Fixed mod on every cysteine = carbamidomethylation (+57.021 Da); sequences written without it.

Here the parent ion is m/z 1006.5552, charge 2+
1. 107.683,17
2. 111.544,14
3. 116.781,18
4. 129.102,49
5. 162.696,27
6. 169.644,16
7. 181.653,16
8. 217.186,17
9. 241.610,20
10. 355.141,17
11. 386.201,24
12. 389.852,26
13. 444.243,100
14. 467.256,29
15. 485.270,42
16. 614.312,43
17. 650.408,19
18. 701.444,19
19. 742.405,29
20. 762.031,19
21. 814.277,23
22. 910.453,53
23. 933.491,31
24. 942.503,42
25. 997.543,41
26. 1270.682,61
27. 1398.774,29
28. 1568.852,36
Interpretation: AGEKVEKPDTKEKKPEAK
Posterior probability: 0.90
Mods: none; Monoisotopic mass: 2011.0950 Da; Mass error: +0.4 ppm; Share of listed intensity explained: 63%; Bond coverage: 7 of 17; From protein: Large ribosomal subunit protein eL6 (RPL6, Q02878); Position in protein: 2-19; Protein's organism: Homo sapiens
Annotated peaks:
y4: 444.243
y11: 1270.682
y12: 1398.774
y16++: 942.503
b4: 386.201
b5: 485.270
b6: 614.312
b7: 742.405
b14: 1568.852
b17++: 933.491
y1-H2O: 129.102
b5-H2O: 467.256
precursor-H2O++: 997.543

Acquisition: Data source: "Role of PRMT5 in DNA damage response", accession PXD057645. Taxon: Homo sapiens. Digestion was done with trypsin. Measured on Orbitrap Exploris 240 (HCD).